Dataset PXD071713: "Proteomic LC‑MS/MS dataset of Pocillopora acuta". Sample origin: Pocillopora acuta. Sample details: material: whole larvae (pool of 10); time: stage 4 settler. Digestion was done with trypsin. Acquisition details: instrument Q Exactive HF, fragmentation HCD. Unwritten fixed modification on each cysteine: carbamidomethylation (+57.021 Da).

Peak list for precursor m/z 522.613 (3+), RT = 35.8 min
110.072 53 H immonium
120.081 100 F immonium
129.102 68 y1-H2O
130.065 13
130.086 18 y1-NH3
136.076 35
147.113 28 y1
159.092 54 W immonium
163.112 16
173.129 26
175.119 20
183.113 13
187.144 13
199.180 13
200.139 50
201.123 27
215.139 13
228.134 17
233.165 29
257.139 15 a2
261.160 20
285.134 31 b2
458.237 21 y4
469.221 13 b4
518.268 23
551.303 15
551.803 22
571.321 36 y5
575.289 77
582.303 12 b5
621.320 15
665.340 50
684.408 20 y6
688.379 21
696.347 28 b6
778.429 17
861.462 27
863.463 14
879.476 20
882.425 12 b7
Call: HFPSINWLISHSK (near certain)
Modified residues: none
Monoisotopic mass: 1564.8150 Da
Cleavages seen: 8 of 12
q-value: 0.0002
Measured neutral mass: 1564.817 Da